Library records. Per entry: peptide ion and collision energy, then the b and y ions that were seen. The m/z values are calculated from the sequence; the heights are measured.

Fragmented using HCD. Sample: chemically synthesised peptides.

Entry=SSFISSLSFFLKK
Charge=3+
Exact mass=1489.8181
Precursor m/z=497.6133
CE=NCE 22
               idx               mass  RelativeIntensity         Annotation
===========================================================================
                 1            147.113                  1                 y1
                 2            175.071                 22                 b2
                 3            322.140                  4                 b3
                 4            435.224                  2                 b4
                 5            485.292                  3              y8 2+
                 6            528.808                 30              y9 2+
                 7            535.360                  1                 y4
                 8            585.350                 41             y10 2+
                 9            658.884                100             y11 2+
                10            682.429                  2                 y5
                11            702.400                 16             y12 2+
                12            769.461                  4                 y6
                13            969.577                  1                 y8
                14           1056.609                  5                 y9

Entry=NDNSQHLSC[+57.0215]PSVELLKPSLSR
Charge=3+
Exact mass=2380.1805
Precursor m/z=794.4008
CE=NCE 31
               idx               mass  RelativeIntensity         Annotation
===========================================================================
                 1            175.119                  4                 y1
                 2            230.077                  7                 b2
                 3            280.164                  3              y5 2+
                 4            344.120                  3                 b3
                 5            344.211                  7              y6 2+
                 6            431.152                  7                 b4
                 7            457.295                  6              y8 2+
                 8            462.267                  4                 y4
                 9            521.816                  7              y9 2+
                10            559.320                100                 y5
                11            571.351                  3             y10 2+
                12            620.754                  4             b11 2+
                13            663.393                 18             y12 2+
                14            670.288                  4             b12 2+
                15            687.415                 46                 y6
                16            696.270                 12                 b6
                17            734.810                 16             b13 2+
                18            743.408                  4             y13 2+
                19            786.924                 16             y14 2+
                20            791.352                  3             b14 2+
                21            800.499                 34                 y7
                22            809.354                 13                 b7
                23            843.466                 13             y15 2+
                24            896.386                  9                 b8
                25            911.996                 18             y16 2+
                26            913.583                 19                 y8
                27           1019.541                  3             y18 2+
                28           1042.625                 25                 y9
                29           1056.416                 19                 b9
                30           1076.563                  3             y19 2+
                31           1141.694                  7                y10
                32           1228.726                  3                y11
                33           1240.501                  4                b11
                34           1325.779                  9                y12
                35           1339.570                  1                b12
                36           1468.612                  6                b13
                37           1572.841                  3                y14
                38           1581.696                  3                b14
                39           1694.780                  4                b15

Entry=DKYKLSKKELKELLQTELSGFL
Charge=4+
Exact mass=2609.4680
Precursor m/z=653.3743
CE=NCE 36
               idx               mass  RelativeIntensity         Annotation
===========================================================================
                 1            132.102                100                 y1
                 2            244.129                 10                 b2
                 3            279.170                 22                 y2
                 4            336.192                  2                 y3
                 5            407.193                  8                 b3
                 6            432.253                  1              b7 2+
                 7            496.300                  2              b8 2+
                 8            535.287                  5                 b4
                 9            536.308                  1                 y5
                10            560.822                  3              b9 2+
                11            573.013                  3             b14 3+
                12            583.333                  1             y15 3+
                13            615.700                  6             b15 3+
                14            617.364                  4             b10 2+
                15            648.372                  7                 b5
                16            649.382                 12             b16 3+
                17            681.411                  6             b11 2+
                18            692.396                 18             b17 3+
                19            692.737                 21             y18 3+
                20            730.091                  4             b18 3+
                21            735.404                  4                 b6
                22            745.927                  3             y13 2+
                23            759.102                  3             b19 3+
                24            778.109                  7             b20 3+
                25            802.475                  8             b13 2+
                26            827.132                  2             b21 3+
                27            859.017                 10             b14 2+
                28            863.499                  2                 b7
                29            874.496                  2             y15 2+
                30            923.046                 10             b15 2+
                31            973.570                  8             b16 2+
                32           1038.091                 17             b17 2+
                33           1038.601                 17             y18 2+
                34           1094.633                  4             b18 2+
                35           1166.660                 10             b20 2+

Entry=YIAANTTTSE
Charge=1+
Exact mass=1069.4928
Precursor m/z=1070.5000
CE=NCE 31
               idx               mass  RelativeIntensity         Annotation
===========================================================================
                 1            148.060                  5                 y1
                 2            235.092                 24                 y2
                 3            277.155                 72                 b2
                 4            336.140                 18                 y3
                 5            348.192                100                 b3
                 6            419.229                 39                 b4
                 7            437.188                 14                 y4
                 8            533.272                 20                 b5
                 9            538.235                  8                 y5
                10            634.320                 20                 b6
                11            652.278                  8                 y6
                12            723.316                  6                 y7

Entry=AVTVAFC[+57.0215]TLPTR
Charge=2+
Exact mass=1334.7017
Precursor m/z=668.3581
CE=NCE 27
               idx               mass  RelativeIntensity         Annotation
===========================================================================
                 1            171.113                 30                 b2
                 2            175.119                  3                 y1
                 3            272.160                 50                 b3
                 4            276.167                  2                 y2
                 5            371.229                 16                 b4
                 6            373.219                 61                 y3
                 7            442.266                 11                 b5
                 8            447.729                  7              y7 2+
                 9            483.247                  5              y8 2+
                10            486.303                 15                 y4
                11            532.781                  4              y9 2+
                12            583.305                  7             y10 2+
                13            587.351                 22                 y5
                14            589.334                  3                 b6
                15            747.382                 47                 y6
                16            894.450                 79                 y7
                17            965.487                100                 y8
                18           1064.556                 20                 y9
                19           1165.603                 25                y10

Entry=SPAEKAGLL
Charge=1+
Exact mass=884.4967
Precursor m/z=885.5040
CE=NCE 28
               idx               mass  RelativeIntensity         Annotation
===========================================================================
                 1            185.092                  5                 b2
                 2            256.129                 11                 b3
                 3            385.172                 45                 b4
                 4            501.340                 27                 y5
                 5            513.267                 37                 b5
                 6            584.304                 63                 b6
                 7            630.382                 17                 y6
                 8            641.325                 27                 b7
                 9            701.419                  7                 y7
                10            754.409                100                 b8
                11            798.472                  4                 y8

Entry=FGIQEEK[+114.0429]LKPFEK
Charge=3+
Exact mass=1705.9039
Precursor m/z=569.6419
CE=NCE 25
               idx               mass  RelativeIntensity         Annotation
===========================================================================
                 1            147.113                  5                 y1
                 2            205.097                 16                 b2
                 3            318.181                  7                 b3
                 4            381.231                  1              y6 2+
                 5            446.240                  5                 b4
                 6            520.277                 14                 y4
                 7            566.822                  9              y8 2+
                 8            575.282                  1                 b5
                 9            594.325                  2              b9 2+
                10            631.343                 37              y9 2+
                11            648.372                  4                 y5
                12            695.372                 78             y10 2+
                13            704.325                  2                 b6
                14            751.914                 38             y11 2+
                15            761.456                  2                 y6
                16            780.425                100             y12 2+
                17            946.463                  2                 b7
                18           1059.547                  2                 b8

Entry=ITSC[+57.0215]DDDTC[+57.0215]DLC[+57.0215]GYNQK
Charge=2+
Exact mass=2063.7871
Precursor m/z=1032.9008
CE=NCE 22
               idx               mass  RelativeIntensity         Annotation
===========================================================================
                 1            147.113                 10                 y1
                 2            215.139                  8                 b2
                 3            275.171                 11                 y2
                 4            302.171                  3                 b3
                 5            389.214                 44                 y3
                 6            462.202                  6                 b4
                 7            552.278                  5                 y4
                 8            577.229                 12                 b5
                 9            609.299                 51                 y5
                10            692.256                 13                 b6
                11            769.330                 53                 y6
                12            807.283                 17                 b7
                13            882.319                 17             y14 2+
                14            882.414                 15                 y7
                15            908.330                 12                 b8
                16            925.835                100             y15 2+
                17            976.359                 24             y16 2+
                18            997.441                 25                 y8
                19           1068.361                  9                 b9
                20           1157.471                 29                 y9
                21           1183.388                 16                b10
                22           1258.519                 19                y10
                23           1296.472                 18                b11
                24           1373.546                 13                y11
                25           1456.503                 11                b12
                26           1488.573                 13                y12
                27           1513.524                  4                b13
                28           1603.600                 14                y13
                29           1676.587                 15                b14
                30           1763.631                  5                y14
                31           1790.630                  4                b15
                32           1850.663                  8                y15
                33           1918.689                  6                b16

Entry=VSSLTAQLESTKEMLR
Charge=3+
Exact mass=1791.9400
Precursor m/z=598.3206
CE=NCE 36
               idx               mass  RelativeIntensity         Annotation
===========================================================================
                 1            175.119                 30                 y1
                 2            187.108                 35                 b2
                 3            274.140                  2                 b3
                 4            288.203                 10                 y2
                 5            419.243                 19                 y3
                 6            432.734                  4              y7 2+
                 7            497.255                  8              y8 2+
                 8            548.286                 29                 y4
                 9            553.797                 19              y9 2+
                10            617.827                 15             y10 2+
                11            623.338                  2             b12 2+
                12            653.345                 31             y11 2+
                13            676.381                 26                 y5
                14            703.869                 35             y12 2+
                15            760.411                 11             y13 2+
                16            777.429                 23                 y6
                17            803.927                  9             y14 2+
                18            847.443                 15             y15 2+
                19            864.461                 82                 y7
                20            993.503                100                 y8
                21           1106.587                 84                 y9
                22           1234.646                 36                y10
                23           1305.683                 23                y11
                24           1406.731                  8                y12